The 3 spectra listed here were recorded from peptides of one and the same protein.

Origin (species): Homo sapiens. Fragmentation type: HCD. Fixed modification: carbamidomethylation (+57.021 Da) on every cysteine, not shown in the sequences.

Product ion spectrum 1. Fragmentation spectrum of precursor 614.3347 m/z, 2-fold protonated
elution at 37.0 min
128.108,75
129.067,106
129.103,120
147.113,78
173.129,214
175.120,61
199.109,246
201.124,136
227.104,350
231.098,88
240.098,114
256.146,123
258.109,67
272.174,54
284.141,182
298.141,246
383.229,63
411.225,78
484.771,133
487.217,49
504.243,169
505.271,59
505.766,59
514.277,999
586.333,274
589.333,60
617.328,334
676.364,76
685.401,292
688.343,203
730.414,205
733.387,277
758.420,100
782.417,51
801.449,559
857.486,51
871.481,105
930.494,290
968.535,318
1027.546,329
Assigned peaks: y1 +K = 147.113 | y4 +NNE = 504.243 | y5 +L = 617.328 | y6 +I = 730.414 | y7 +A = 801.449 | y8 +E = 930.494 | y9 +P = 1027.546 | y9++ = 514.277 | b2 +VT = 201.124 | y1-H2O = 129.103 | y4-NH3 = 487.217 | y9-H2O++ = 505.271 | y9-NH3++ = 505.766 | a2 = 173.129 | internal-TP = 199.109 | internal-PE = 227.104 | internal-PEA = 298.141 | internal-PEAI = 411.225
Potential peptides:
1. VTPEAILNNEK (prob. 0.99)

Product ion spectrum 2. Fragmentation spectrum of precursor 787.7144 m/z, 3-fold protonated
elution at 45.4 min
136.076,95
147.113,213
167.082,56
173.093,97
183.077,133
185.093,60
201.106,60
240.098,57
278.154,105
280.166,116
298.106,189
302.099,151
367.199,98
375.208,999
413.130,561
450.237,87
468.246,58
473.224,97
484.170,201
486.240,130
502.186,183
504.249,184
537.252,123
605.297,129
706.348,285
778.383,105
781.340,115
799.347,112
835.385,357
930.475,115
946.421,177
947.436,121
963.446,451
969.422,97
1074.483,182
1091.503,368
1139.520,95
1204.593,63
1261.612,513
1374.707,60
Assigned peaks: y1 +K = 147.113 | y2 +M = 278.154 | y3 +P = 375.208 | y4 +E = 504.249 | y5 +T = 605.297 | y6 +T = 706.348 | y7 +E = 835.385 | y8 +Q = 963.446 | y9 +Q = 1091.503 | y10 +L = 1204.593 | y11 +G = 1261.612 | y12 +L = 1374.707 | y17++ = 930.475 | b5 = 502.186 | b8 +PSI = 799.347 | y4-H2O = 486.240 | y8-NH3 = 946.421 | y8-H2O++ = 473.224 | y9-NH3 = 1074.483 | y9-H2O++ = 537.252 | b2-H2O = 183.077 | b3-H2O = 298.106 | b4-H2O = 413.130 | b5-H2O = 484.170 | b8-H2O = 781.340 | b10-H2O = 969.422 | b12-H2O = 1139.520 | a2 = 173.093 | internal-PS-H2O = 167.082 | internal-PS = 185.093 | internal-ADD = 302.099
Potential peptides:
1. EADDAPSISTLGLQQETTEPMK (prob. 0.99)

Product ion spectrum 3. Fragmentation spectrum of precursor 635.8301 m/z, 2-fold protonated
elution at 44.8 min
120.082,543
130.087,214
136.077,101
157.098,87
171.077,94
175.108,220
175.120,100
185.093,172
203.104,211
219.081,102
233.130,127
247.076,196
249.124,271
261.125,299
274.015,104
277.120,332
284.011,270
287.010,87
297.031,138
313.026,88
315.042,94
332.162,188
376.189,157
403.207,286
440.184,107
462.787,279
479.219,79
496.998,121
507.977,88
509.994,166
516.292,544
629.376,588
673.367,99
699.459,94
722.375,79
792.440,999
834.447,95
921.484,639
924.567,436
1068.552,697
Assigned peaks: y1 +R = 175.120 | y3 +NN = 403.207 | y4 +I = 516.292 | y5 +L = 629.376 | y6 +Y = 792.440 | y7 +E = 921.484 | y8 +F = 1068.552 | b2 +TT = 203.104 | b4 +FE = 479.219 | b2-H2O = 185.093 | b3-H2O = 332.162 | a2 = 175.108 | internal-TF = 249.124 | internal-FE = 277.120 | internal-FEY = 440.184 | immonium F = 120.082 | immonium Y = 136.077
Potential peptides:
1. TTFEYLINNR (prob. 0.99)

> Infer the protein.
Palmitoyltransferase ZDHHC11 (ZDHHC11, Q9H8X9).

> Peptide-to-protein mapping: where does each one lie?
VTPEAILNNEK (11-21), TTFEYLINNR (267-276), EADDAPSISTLGLQQETTEPMK (383-404).

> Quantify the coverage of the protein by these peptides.
Residues covered: 43; residues in the protein: 412; coverage: 10%.